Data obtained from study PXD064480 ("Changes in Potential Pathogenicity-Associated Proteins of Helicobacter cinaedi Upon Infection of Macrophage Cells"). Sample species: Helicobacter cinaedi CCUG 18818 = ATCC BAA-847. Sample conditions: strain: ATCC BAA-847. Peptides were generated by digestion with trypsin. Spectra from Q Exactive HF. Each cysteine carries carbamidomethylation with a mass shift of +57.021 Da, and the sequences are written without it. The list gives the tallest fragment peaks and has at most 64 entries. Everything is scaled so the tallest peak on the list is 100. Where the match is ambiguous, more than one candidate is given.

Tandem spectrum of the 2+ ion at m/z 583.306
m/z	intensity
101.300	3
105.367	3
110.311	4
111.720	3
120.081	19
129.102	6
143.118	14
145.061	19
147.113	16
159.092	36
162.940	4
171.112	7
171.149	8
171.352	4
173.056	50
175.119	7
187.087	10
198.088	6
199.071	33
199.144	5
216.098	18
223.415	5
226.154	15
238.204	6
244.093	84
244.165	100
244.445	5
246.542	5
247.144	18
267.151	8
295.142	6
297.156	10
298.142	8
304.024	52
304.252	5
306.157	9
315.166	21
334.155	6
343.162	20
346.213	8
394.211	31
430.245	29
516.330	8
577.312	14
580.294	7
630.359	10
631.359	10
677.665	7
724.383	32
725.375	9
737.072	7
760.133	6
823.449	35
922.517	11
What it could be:
* N[Deamidated]GAVVFFWPK: confident
Mods: deamidation on N1
Chemical formula: C59H80N12O13
Monoisotopic mass: 1164.5968 Da
Observed mass: 1164.597 Da
Marked peaks:
147.11 → y1
244.17 → y2
430.25 → y3
577.31 → y4
724.38 → y5
823.45 → y6
922.52 → y7
173.06 → b2
244.09 → b3
343.16 → b4
129.10 → y1-H2O
226.15 → y2-H2O
145.06 → a2
216.10 → a3
315.17 → a4
143.12 → int AV-CO
171.11 → int AV
171.15 → int VV-CO
199.14 → int VV
247.14 → int VF
267.15 → int FF-CO
295.14 → int FF
334.16 → int FW
346.21 → int VVF
394.21 → int VFF
580.29 → int VFFW
120.08 → imm. F
159.09 → imm. W